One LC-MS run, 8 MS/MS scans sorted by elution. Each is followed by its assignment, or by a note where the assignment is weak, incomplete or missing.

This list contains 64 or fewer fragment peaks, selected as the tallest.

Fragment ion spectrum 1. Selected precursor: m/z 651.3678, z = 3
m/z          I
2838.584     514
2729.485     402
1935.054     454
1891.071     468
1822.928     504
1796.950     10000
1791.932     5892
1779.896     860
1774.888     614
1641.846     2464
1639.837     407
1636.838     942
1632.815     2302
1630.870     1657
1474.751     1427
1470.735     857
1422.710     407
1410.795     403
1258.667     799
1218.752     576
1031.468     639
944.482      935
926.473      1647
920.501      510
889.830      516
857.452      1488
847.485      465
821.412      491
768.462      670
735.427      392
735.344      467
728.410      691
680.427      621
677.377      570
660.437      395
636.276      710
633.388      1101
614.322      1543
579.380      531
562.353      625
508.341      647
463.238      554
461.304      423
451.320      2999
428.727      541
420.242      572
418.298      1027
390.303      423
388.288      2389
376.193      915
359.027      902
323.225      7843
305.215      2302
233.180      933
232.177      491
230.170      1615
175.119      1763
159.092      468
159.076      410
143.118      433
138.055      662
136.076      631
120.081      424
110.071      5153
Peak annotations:
y1 +K[TMTpro] 451.320
y2 +Q 579.380
y3 +T 680.427
b1 +[TMTpro]-D 420.242
b3 +HG 614.322
b5++ +LE 428.727
y2-NH3 562.353
b6-H2O++ 463.238
Imm-H 110.071
cleaved tag 305.215
Suggested sequence: [TMTpro]-DHGLESLQSTQK[TMTpro] isolated at M+1
Chance of being right: 65%

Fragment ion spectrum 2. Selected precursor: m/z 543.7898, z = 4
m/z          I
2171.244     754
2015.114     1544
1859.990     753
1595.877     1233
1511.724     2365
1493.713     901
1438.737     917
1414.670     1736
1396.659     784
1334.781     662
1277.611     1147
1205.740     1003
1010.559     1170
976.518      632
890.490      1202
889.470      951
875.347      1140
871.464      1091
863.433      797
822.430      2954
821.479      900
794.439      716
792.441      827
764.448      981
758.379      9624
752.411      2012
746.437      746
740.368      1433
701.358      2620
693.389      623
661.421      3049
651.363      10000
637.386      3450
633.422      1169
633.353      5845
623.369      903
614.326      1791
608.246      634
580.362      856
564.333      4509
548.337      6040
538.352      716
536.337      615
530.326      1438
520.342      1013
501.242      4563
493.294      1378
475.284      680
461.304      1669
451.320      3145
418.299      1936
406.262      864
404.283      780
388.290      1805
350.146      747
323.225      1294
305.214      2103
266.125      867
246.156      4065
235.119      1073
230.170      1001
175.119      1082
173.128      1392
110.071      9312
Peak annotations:
y1 +K[TMTpro] 451.320
y2 +E 580.362
y3 +G 637.386
y4 +N[Deamidated] 752.411
y5 +H 889.470
y8 +DLC[Carbamidomethyl] 1277.611
y9 +H 1414.670
y10 +P 1511.724
b1 +[TMTpro]-V 404.283
b2 +G 461.304
b3 +S 548.337
b4 +I 661.421
b7 +PHD 1010.559
y5-H2O 871.464
y9-H2O 1396.659
y10-H2O 1493.713
b3-H2O 530.326
a3 520.342
a4 633.422
internal PHD 350.146
Imm-H 110.071
cleaved tag 305.214
Suggested sequence: [TMTpro]-VGSIPHDLC[Carbamidomethyl]HN[Deamidated]GEK[TMTpro]
Chance of being right: 99%
Mods: a TMTpro tag on the N-terminus, carbamidomethylation on C9, deamidation on N11 and a TMTpro tag on K14
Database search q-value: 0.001

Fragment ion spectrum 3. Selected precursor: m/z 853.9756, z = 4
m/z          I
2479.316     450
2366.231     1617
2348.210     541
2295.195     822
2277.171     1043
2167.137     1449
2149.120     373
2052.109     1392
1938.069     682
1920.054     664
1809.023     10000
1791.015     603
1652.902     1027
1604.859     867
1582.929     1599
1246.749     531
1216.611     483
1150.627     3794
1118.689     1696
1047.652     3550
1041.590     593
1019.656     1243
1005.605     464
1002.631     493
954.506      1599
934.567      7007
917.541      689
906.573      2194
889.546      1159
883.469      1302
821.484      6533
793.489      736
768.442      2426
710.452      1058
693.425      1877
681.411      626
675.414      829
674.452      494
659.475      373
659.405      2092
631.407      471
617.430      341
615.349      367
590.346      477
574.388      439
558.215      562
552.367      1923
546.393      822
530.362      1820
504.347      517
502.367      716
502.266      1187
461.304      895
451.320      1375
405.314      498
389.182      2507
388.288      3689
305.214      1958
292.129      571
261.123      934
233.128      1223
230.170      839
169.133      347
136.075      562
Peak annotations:
y1 +K[TMTpro] 451.320
y2 +T 552.367
y3 +E 681.411
y4 +S 768.442
y5 +D 883.469
y6 +A 954.506
y8 +PV 1150.627
y9 +K[TMTpro] 1582.929
y11 +PE 1809.023
y12 +E 1938.069
y13 +N 2052.109
y14 +D 2167.137
y15 +Q 2295.195
y16 +A 2366.231
y17 +I 2479.316
b2 +K[TMTpro]P 530.362
b3 +Y 693.425
b4 +Q 821.484
b5 +L 934.567
b6 +I 1047.652
b7 +A 1118.689
b8 +Q 1246.749
b11 +DNE 1604.859
y11-H2O 1791.015
y12-H2O 1920.054
y14-H2O 2149.120
y15-H2O 2277.171
y16-H2O 2348.210
b3-H2O 675.414
b5-NH3 917.541
a1 405.314
a2 502.367
a4 793.489
a5 906.573
a6 1019.656
internal PY-CO 233.128
internal PY 261.123
internal YQ 292.129
internal PYQ 389.182
internal PYQL 502.266
internal PYQLI 615.349
internal PEK[TMTpro] 659.405
Imm-Y 136.075
cleaved tag 305.214
Suggested sequence: K[TMTpro]PYQLIAQDNEPEK[TMTpro]PVADSETK[TMTpro]
Chance of being right: 95%
Mods: a TMTpro tag on K1, a TMTpro tag on K14 and a TMTpro tag on K22
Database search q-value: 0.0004

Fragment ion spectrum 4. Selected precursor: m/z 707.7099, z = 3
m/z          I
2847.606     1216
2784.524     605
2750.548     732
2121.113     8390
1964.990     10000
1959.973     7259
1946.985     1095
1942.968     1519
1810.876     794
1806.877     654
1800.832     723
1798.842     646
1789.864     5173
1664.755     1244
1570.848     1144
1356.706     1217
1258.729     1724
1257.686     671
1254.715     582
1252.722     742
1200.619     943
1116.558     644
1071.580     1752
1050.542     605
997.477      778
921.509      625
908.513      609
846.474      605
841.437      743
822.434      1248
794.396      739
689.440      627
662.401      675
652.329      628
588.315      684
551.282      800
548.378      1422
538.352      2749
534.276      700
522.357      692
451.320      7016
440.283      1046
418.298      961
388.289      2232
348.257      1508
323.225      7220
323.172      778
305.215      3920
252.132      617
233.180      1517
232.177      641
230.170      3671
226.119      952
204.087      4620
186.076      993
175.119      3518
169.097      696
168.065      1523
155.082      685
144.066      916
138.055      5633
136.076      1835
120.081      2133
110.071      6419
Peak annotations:
y1 +R 175.119
y5 908.513
y6 +Y 1071.580
y7 +E 1200.619
y9 +GV 1356.706
y11 +TL 1570.848
b2 +[TMTpro]-MD 551.282
b3 +T 652.329
b5 +LG 822.434
b6 +V 921.509
b7 +E 1050.542
b12 1946.985
parent 2121.113
Imm-Y 136.076
cleaved tag 305.215
Suggested sequence: [TMTpro]-MDTLGVEYGDK[TMTpro]ER
Chance of being right: 90%
Mods: a TMTpro tag on the N-terminus and a TMTpro tag on K11
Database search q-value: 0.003

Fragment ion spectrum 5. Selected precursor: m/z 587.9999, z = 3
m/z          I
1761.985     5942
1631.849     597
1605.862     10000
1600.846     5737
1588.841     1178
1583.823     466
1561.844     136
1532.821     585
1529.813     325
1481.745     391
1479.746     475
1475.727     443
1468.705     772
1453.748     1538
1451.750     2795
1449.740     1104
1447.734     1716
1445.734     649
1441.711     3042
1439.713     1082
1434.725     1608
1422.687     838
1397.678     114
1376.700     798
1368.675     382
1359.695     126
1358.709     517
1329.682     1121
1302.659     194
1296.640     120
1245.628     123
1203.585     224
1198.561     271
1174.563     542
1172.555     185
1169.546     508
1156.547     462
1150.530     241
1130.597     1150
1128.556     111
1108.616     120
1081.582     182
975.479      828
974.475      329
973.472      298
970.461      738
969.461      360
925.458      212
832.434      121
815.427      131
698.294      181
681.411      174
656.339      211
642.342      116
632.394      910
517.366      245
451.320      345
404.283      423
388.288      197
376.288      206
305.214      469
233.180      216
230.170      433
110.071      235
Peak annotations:
y1 +K[TMTpro] 451.320
y3 +TE 681.411
y4 +E[Cation:Na] 832.434
y7 +NAI 1130.597
y8 +D 1245.628
y9 +L 1358.709
b1 +[TMTpro]-V 404.283
b2 +L 517.366
b3 +D 632.394
b7 1081.582
a1 376.288
parent 1761.985
cleaved tag 305.214
Suggested sequence: [TMTpro]-VLDNAIETEK[TMTpro] + a sodium ion in place of a proton (+21.982 Da) (site open)
Chance of being right: 40%

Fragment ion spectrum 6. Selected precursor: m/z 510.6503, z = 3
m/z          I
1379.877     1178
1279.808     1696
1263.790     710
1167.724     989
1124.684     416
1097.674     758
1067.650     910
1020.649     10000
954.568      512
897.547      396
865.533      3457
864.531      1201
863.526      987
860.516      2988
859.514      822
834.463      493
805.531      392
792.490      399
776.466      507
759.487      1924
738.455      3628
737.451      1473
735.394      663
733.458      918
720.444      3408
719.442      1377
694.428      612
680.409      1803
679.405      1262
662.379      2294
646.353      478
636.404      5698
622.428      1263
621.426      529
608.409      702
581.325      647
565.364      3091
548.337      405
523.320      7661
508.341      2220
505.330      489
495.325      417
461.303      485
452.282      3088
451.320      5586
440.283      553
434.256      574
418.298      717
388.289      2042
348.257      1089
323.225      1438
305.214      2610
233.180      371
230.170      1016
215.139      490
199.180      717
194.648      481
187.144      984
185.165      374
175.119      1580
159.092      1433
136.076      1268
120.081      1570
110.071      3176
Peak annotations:
y1 +K[TMTpro] 451.320
y2 +N 565.364
y3 +N 679.405
y4 +L 792.490
b1 +[TMTpro]-F 452.282
b2 +A 523.320
b3 +I 636.404
b4 +T 737.451
y2-NH3 548.337
y3-NH3 662.379
b4-H2O 719.442
a2 495.325
a3 608.409
Imm-F 120.081
cleaved tag 305.214
y3 13C 680.409
b4-H2O 13C 720.444
b4 13C 738.455
Suggested sequence: [TMTpro]-FAITLNNK[TMTpro] isolated at M+1
Chance of being right: 99%
Mods: a TMTpro tag on the N-terminus and a TMTpro tag on K8
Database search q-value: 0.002

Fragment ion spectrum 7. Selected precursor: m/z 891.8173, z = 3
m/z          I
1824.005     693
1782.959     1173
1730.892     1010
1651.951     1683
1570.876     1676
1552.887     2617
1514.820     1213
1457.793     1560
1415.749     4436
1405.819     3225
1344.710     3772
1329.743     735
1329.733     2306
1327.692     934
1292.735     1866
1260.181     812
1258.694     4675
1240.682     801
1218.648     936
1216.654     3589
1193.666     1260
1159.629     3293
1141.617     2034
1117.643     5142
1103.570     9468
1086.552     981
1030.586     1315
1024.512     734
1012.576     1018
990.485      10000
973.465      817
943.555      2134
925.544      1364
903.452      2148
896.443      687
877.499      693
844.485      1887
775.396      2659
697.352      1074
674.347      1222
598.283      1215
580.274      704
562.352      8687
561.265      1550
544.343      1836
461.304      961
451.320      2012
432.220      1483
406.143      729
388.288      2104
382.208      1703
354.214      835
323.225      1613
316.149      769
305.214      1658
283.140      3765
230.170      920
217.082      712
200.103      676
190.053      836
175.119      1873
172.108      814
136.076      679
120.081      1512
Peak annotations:
y1 +R 175.119
y3 +QE 432.220
y4 +E 561.265
y5 +L 674.347
y6 +T 775.396
y7 +Q 903.452
y8 +S 990.485
y9 +I 1103.570
y10 +L 1216.654
y11 +Q 1344.710
y12 +A 1415.749
y13 +V 1514.820
y15 +SE 1730.892
b2 +EK[TMTpro] 562.352
b5 +PGQ 844.485
b6 +V 943.555
b7 +S 1030.586
b8 +E 1159.629
b9 +V 1258.694
b10 +A 1329.733
b11 +Q 1457.793
b12 +L 1570.876
y8-NH3 973.465
y9-NH3 1086.552
y11-NH3 1327.692
b2-H2O 544.343
b6-H2O 925.544
b7-H2O 1012.576
b8-H2O 1141.617
b9-H2O 1240.682
internal AQ-CO 172.108
internal AQ 200.103
internal SE 217.082
internal PGQ 283.140
internal VSE 316.149
internal PGQV 382.208
internal PGQVSE 598.283
cleaved tag 305.214
Suggested sequence: EK[TMTpro]PGQVSEVAQLISQTLEQER
Chance of being right: 99%
Mods: a TMTpro tag on K2
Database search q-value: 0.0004

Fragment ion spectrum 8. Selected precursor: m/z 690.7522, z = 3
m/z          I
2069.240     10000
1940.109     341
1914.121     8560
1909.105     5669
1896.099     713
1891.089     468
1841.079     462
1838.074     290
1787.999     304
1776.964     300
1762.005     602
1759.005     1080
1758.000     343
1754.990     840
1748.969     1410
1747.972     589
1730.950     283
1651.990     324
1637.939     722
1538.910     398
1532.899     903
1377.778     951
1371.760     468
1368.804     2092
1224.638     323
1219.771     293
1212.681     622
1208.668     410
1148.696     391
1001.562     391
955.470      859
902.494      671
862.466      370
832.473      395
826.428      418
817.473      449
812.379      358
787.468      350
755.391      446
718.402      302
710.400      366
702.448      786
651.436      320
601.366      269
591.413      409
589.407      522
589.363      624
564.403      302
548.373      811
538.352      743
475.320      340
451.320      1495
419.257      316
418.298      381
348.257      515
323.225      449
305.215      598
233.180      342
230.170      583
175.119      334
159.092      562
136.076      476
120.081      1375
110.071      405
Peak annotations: none made
Suggested sequence: no peptide assigned

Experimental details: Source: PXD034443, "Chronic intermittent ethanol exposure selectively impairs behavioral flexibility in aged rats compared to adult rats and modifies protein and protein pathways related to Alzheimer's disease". Species of origin: Rattus norvegicus. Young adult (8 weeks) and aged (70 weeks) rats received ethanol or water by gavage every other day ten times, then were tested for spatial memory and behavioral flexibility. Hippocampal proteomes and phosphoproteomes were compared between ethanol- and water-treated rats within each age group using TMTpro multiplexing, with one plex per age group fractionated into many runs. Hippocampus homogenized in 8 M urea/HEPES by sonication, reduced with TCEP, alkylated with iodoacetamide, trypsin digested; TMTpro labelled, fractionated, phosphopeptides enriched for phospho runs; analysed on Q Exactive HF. Conditions of this sample: material: hippocampus; time: young adult (8 weeks old at start); tmt mix: ethanol gavage and water gavage rats; fraction: 22. Proteins were digested with trypsin. Analysis was carried out on Q Exactive HF.